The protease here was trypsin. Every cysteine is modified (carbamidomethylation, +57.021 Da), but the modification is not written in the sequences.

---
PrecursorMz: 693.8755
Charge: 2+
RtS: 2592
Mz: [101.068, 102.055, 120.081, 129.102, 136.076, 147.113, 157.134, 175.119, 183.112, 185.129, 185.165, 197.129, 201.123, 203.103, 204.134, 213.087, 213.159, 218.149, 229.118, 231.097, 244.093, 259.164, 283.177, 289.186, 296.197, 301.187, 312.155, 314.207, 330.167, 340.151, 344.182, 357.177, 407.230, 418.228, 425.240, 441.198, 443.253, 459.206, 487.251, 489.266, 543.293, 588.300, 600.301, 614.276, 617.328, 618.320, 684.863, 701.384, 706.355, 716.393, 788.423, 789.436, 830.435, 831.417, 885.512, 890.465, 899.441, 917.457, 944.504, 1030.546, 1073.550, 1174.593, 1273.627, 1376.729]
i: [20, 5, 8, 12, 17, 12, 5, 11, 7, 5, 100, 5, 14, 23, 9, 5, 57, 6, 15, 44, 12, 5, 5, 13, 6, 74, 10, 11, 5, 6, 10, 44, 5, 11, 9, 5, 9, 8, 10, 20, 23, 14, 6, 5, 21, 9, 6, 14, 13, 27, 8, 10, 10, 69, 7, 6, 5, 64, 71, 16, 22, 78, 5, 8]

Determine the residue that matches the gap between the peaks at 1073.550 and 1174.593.
gap=101.043; residue=threonine (T); residue mass=101.048

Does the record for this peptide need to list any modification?
No, none to report.

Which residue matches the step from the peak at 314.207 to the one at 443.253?
The peaks are 129.046 apart, matching glutamate (E) with residue mass 129.043.

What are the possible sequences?
LVTELDVQAEAAK - firm, 99%

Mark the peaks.
y1+: 147.113
y2+: 218.149
y3+: 289.186
y4+: 418.228
y5+: 489.266
y6+: 617.328
y7+: 716.393
y8+: 831.417
y9+: 944.504
y10+: 1073.550
y11+: 1174.593
b2+: 213.159
b3+: 314.207
b4+: 443.253
y1-H2O+: 129.102
y2-NH3+: 201.123
y6-NH3+: 600.301
b3-H2O+: 296.197
b4-H2O+: 425.240
a2+: 185.165
precursor-H2O++: 684.863
internal TE-CO: 203.103
internal TE-H2O: 213.087
internal LD: 229.118
internal TE: 231.097
internal VTE-H2O: 312.155
internal VTE: 330.167
internal TEL: 344.182
internal TELD: 459.206
imm. E: 102.055